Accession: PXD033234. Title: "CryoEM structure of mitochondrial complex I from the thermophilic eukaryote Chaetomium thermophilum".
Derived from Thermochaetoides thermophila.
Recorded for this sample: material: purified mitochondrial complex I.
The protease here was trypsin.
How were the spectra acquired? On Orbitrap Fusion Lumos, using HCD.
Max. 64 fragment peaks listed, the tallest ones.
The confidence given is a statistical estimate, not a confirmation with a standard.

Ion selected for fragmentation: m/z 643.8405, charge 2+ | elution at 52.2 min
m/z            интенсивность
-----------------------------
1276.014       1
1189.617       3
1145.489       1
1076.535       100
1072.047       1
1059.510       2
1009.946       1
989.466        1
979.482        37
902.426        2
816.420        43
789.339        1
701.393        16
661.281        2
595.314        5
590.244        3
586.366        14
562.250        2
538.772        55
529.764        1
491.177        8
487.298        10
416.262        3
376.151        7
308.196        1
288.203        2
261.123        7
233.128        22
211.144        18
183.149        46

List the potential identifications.
PLPYDDVAQLR (almost certain)

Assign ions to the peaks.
{"y2+ +LR": 288.203, "y3+ +Q": 416.262, "y4+ +A": 487.298, "y5+ +V": 586.366, "y6+ +D": 701.393, "y7+ +D": 816.420, "y8+ +Y": 979.482, "y9+ +P": 1076.535, "y9++": 538.772, "y10+ +L": 1189.617, "y10++": 595.314, "b2+ +PL": 211.144, "b3+ +P": 308.196, "y9-NH3+": 1059.510, "y9-H2O++": 529.764, "a2+": 183.149, "internal PY-CO": 233.128, "internal PY": 261.123, "internal PYD": 376.151, "internal PYDD": 491.177, "internal PYDDV": 590.244, "internal PYDDVA": 661.281}

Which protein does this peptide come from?
NADH-ubiquinone oxidoreductase 78 kDa subunit, mitochondrial (CTHT_0005960, G0RYA1, Chaetomium thermophilum), residues 643 to 653.

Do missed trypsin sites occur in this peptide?
Count: 0.

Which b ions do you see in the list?
b2 and b3.